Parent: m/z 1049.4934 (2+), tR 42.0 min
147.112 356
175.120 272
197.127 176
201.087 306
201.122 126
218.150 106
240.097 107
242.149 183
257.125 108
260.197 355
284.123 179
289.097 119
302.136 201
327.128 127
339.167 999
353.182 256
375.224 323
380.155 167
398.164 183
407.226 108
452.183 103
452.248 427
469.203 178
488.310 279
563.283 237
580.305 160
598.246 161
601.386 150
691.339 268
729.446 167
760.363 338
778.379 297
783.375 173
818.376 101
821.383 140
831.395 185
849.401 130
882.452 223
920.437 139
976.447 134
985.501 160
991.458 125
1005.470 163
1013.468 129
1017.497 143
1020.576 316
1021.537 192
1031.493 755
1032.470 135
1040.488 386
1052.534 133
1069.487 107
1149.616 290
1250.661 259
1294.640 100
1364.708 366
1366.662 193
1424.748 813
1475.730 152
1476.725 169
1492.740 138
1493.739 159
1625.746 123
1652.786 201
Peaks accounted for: {"y(1)+": 175.12, "y(6)+": 783.38, "y(7)+": 882.45, "y(9)+": 1052.53, "y(11)+": 1294.64, "y(14)+": 1625.75, "b(2)+": 197.13, "y(17)-NH3++": 991.46, "p-H2O++": 1040.49}
Putative peptide: VPFESEDNQGIVYAW[Dioxidation]VGR
How sure: speculative
Neutral mass: 2096.972 Da

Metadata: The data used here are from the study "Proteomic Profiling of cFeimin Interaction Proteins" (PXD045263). Derived from Homo sapiens. Conditions of this sample: strain: HSkMC; material: skeletal muscle cells; genotype: overexpression of Flag-tagged cFeimin; treatment: adenoviral infection; bait Flag-cFeimin; time: 48 h differentiation; extract: anti-Flag (DYKDDDK) agarose pull-down; fraction: gel region 75-150 kDa. The proteins had been digested by trypsin. The instrument was Orbitrap Fusion, and the fragmentation method was HCD.